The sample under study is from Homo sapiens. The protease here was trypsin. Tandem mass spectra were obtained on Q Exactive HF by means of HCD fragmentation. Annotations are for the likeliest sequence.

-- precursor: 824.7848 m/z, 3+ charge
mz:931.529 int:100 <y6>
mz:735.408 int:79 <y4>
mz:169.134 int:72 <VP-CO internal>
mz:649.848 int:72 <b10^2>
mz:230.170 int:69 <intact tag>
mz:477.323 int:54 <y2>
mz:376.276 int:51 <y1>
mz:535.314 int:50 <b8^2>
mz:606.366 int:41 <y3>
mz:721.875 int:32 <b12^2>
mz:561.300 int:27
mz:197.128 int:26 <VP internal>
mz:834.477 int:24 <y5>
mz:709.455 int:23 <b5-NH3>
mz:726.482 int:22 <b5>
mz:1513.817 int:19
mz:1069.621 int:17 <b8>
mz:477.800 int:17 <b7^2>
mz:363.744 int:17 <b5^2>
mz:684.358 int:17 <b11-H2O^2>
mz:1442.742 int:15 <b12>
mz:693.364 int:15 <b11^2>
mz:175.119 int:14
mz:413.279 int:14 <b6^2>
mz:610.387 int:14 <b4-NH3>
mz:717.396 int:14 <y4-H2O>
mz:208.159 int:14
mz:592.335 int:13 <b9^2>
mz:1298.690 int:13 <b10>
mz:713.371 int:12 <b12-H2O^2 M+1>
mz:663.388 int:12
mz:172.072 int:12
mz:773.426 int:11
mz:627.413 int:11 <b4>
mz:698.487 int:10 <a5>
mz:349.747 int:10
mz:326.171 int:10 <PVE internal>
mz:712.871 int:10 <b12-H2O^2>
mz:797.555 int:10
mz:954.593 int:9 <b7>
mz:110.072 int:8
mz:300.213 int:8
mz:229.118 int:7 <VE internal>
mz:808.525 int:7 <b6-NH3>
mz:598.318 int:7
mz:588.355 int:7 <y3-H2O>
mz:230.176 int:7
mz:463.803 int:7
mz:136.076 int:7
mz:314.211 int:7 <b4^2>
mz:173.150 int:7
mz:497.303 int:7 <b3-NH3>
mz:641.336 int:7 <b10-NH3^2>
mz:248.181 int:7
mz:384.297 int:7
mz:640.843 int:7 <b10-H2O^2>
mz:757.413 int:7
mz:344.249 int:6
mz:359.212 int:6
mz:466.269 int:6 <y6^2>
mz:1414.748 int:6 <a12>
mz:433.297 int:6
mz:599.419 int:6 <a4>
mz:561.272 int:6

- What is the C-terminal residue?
  K, lysine.

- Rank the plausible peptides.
  (+229.16)-RGALVVEDNDSGVPVEETK(+229.16)
P(correct): 0.99

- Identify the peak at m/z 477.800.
  m/z 477.800 corresponds to b7^2, i.e. the first 7 residues (RGALVVE), charge 2+.